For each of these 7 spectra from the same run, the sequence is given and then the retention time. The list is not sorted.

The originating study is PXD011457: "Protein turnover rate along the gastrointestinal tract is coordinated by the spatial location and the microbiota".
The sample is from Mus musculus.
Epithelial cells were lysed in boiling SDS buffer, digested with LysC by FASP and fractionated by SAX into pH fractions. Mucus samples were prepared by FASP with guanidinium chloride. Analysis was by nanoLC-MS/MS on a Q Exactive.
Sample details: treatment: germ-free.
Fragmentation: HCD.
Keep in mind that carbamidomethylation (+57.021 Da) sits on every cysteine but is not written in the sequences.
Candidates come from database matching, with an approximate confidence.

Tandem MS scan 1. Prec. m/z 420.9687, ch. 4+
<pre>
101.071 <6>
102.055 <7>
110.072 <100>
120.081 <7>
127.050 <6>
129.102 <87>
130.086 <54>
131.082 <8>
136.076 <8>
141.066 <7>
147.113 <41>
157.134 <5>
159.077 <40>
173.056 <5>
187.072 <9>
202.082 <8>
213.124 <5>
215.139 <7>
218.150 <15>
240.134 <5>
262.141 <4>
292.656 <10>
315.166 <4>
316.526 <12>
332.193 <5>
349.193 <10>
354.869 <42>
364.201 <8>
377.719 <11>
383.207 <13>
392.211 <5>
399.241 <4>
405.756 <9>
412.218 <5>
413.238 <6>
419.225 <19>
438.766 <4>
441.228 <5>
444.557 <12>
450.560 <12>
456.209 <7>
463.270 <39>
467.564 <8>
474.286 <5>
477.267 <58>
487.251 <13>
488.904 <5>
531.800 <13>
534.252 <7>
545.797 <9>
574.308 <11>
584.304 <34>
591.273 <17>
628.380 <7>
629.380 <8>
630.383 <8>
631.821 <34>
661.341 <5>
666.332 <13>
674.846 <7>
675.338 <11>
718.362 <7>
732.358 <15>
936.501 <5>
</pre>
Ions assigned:
101.071,Imm-Q
110.072,Imm-H
129.102,y1-H2O
130.086,y1-NH3
147.113,y1
159.077,a2
173.056,internal-GD
187.072,b2
202.082,internal-SN
218.150,y2
315.166,y3-NH3
332.193,y3
364.201,b10 3+
377.719,b7 2+
383.207,b11 3+
392.211,y15 4+
413.238,b8 2+
419.225,y4
450.560,b13 3+
477.267,b9 2+
534.252,y5
545.797,b10 2+
574.308,b11 2+
591.273,y6
631.821,b12 2+
666.332,b13-H2O 2+
675.338,b13 2+
732.358,b14 2+
936.501,b9-NH3
Shortlist:
1) DAIRAARAQHGDSNAK (very high, 99%)
Elution time: 7.3 minutes

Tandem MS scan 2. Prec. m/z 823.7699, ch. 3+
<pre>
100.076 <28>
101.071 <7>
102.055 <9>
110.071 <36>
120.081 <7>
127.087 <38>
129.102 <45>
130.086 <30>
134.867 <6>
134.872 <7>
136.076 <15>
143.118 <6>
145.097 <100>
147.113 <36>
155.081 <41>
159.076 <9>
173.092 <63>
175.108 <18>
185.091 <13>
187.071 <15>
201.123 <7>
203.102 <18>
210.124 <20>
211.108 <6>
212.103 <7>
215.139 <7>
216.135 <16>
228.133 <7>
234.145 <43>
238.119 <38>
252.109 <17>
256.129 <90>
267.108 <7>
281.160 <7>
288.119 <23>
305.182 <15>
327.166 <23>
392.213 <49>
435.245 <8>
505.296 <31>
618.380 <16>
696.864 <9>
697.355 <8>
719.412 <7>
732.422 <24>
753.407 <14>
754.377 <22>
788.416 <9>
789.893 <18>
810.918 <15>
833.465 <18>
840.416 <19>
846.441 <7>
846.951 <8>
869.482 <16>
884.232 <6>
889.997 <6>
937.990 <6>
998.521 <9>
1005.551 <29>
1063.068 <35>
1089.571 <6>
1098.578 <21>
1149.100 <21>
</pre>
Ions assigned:
102.055,Imm-E
110.071,Imm-H
129.102,y1-H2O
130.086,y1-NH3
145.097,a2
147.113,y1
155.081,b2-H2O
159.076,internal-SA
173.092,b2
175.108,internal-TT-CO
185.091,internal-TT-H2O
187.071,internal-AD
201.123,internal-SI
203.102,internal-TT
216.135,y2-H2O
228.133,internal-NL
234.145,y2
252.109,internal-HN
256.129,b3-H2O
267.108,internal-EH
288.119,internal-TAD
305.182,y3
327.166,b4-H2O
392.213,y4
435.245,y8 2+
505.296,y5
618.380,y6
719.412,y13 2+
732.422,y7
833.465,y15 2+
869.482,y8
889.997,y16 2+
998.521,y9
1005.551,y19 2+
1063.068,y20 2+
1089.571,y21-H2O 2+
1098.578,y21 2+
1149.100,y22 2+
Shortlist:
1) ATTADGSSILDRAVIEHNLLSASK (very high, 99%)
Elution time: 53.6 minutes

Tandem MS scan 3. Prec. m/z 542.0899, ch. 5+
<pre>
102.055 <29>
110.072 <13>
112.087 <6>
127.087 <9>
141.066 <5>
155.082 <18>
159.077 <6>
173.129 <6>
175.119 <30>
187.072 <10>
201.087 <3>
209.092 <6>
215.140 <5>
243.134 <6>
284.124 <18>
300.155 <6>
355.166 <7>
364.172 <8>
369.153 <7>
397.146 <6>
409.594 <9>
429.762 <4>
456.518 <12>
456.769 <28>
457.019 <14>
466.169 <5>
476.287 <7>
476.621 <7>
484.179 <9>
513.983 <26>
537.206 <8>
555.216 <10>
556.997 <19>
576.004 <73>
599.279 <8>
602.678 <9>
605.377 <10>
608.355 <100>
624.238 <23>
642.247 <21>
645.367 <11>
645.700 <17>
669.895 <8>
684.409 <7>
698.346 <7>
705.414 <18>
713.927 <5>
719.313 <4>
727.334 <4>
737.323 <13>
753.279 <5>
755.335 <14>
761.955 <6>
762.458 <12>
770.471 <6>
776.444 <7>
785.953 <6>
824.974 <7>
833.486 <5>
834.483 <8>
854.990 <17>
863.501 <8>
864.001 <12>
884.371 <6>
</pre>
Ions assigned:
102.055,Imm-E
110.072,Imm-H
112.087,Imm-R-NH3
127.087,internal-PG-CO
141.066,internal-SA-H2O
155.082,internal-PG
159.077,internal-SA
175.119,y1
187.072,internal-GE
201.087,internal-AE
215.140,internal-LE-CO
243.134,internal-LE
284.124,internal-EPG
300.155,internal-GEL
369.153,a4
397.146,b4
409.594,y10 3+
429.762,y7 2+
466.169,b5-H2O
476.287,y12 3+
476.621,y12 3+ 13C
484.179,b5
513.983,y13 3+
537.206,b6-H2O
555.216,b6
556.997,y14 3+
576.004,y15 3+
605.377,y10-NH3 2+
608.355,y16 3+
624.238,b7-H2O
642.247,b7
669.895,y11-NH3 2+
705.414,y12-NH3 2+
713.927,y12 2+
727.334,a8
737.323,b8-H2O
755.335,b8
761.955,y13-NH3 2+
770.471,y13 2+
854.990,y15-NH3 2+
863.501,y15 2+
864.001,y15 2+ 13C
884.371,b9
Shortlist:
1) GSDHSASLEPGELAELVRSVRLVER (very high, 99%)
Elution time: 65.2 minutes

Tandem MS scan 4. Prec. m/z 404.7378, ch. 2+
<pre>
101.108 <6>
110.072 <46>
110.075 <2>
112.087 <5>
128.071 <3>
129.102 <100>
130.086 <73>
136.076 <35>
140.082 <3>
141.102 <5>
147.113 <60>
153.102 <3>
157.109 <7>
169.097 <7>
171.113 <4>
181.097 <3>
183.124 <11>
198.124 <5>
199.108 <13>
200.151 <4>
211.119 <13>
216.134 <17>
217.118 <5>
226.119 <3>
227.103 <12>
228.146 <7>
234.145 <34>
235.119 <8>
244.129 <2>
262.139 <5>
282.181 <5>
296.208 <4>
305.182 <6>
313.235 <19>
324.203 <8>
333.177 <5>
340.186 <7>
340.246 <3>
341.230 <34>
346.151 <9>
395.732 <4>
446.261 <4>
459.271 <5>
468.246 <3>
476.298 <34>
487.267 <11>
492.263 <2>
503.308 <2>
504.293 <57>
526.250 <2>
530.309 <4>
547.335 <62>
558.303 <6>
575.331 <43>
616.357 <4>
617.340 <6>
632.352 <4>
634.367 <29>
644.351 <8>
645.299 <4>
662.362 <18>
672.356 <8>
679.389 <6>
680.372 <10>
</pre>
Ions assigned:
101.108,Imm-K
112.087,Imm-R-NH3
129.102,y1-H2O
130.086,y1-NH3
136.076,Imm-Y
147.113,y1
200.151,a2
211.119,b2-NH3
216.134,y2-H2O
217.118,y2-NH3
228.146,b2
234.145,y2
305.182,y3
313.235,a3
324.203,b3-NH3
341.230,b3
395.732,prec-H2O 2+
468.246,y4
476.298,a4
487.267,b4-NH3
504.293,b4
547.335,a5
558.303,b5-NH3
575.331,b5
634.367,a6
644.351,b6-H2O
662.362,b6
Shortlist:
1) RAIYASK (very high, 99%)
Elution time: 6.3 minutes

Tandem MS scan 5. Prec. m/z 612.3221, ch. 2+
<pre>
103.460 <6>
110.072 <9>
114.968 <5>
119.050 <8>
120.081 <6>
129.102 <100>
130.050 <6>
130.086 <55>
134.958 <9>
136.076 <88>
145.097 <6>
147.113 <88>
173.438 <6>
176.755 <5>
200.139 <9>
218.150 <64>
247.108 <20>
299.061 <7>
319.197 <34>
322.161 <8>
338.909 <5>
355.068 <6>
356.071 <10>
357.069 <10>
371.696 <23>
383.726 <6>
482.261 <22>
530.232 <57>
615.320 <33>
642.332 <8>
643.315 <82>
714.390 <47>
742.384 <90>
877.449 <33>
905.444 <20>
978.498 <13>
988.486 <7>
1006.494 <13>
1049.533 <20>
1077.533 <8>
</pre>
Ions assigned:
129.102,y1-H2O
130.086,y1-NH3
136.076,Imm-Y
147.113,y1
200.139,y2-H2O
218.150,y2
319.197,y3
322.161,b6 2+
371.696,b7 2+
482.261,y4
530.232,b5
615.320,a6
643.315,b6
714.390,a7
742.384,b7
877.449,a8
905.444,b8
978.498,a9
988.486,b9-H2O
1006.494,b9
1049.533,y10-H2O
1077.533,b10
Shortlist:
1) RDGSNIVYTAK (very high, 99%)
Elution time: 14.9 minutes

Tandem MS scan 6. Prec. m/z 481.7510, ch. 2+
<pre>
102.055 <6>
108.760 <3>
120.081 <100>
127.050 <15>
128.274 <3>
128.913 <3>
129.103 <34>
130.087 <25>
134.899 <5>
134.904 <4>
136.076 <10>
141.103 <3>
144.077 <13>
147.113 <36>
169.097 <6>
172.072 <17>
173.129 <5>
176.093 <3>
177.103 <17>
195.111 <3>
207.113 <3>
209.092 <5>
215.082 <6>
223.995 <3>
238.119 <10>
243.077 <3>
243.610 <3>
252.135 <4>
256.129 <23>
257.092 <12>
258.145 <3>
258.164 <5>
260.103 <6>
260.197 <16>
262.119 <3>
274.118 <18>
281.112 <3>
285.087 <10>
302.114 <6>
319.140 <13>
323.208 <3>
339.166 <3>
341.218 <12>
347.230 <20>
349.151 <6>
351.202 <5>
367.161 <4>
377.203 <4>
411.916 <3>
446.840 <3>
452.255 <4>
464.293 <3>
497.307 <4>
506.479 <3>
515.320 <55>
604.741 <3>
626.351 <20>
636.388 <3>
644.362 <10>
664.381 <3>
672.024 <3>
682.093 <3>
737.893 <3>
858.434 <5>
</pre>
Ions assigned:
102.055,Imm-E
120.081,Imm-F
129.103,y1-H2O
130.087,y1-NH3
141.103,internal-PA-CO
144.077,a2
147.113,y1
169.097,internal-PA
172.072,b2
238.119,internal-PAS-H2O
256.129,internal-PAS
258.164,y5 2+
260.197,y2
302.114,b3-NH3
319.140,b3
347.230,y3
497.307,y5-H2O
515.320,y5
626.351,y6-H2O
644.362,y6
Shortlist:
1) NGFEPASLK (very high, 99%)
Elution time: 28.2 minutes

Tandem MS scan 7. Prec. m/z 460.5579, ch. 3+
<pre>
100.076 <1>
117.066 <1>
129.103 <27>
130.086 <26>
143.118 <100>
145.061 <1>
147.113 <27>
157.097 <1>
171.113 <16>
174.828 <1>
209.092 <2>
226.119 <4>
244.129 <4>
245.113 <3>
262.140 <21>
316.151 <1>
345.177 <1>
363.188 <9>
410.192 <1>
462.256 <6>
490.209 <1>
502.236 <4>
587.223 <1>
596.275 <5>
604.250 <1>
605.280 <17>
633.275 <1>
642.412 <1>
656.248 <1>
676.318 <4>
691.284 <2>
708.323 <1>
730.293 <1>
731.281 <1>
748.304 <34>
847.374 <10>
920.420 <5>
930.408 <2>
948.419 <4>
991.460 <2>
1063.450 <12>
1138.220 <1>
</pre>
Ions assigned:
117.066,internal-GS-CO
129.103,y1-H2O
130.086,y1-NH3
143.118,a2
145.061,internal-GS
147.113,y1
157.097,internal-VG
171.113,b2
244.129,y2-H2O
245.113,y2-NH3
262.140,y2
316.151,internal-DVT
345.177,y3-H2O
363.188,y3
462.256,y4
490.209,internal-SRMD
596.275,y11-H2O 2+
605.280,y11 2+
708.323,y6
Shortlist:
1) AVGSNSRMDVTDK (very high, 99%)
Elution time: 14.0 minutes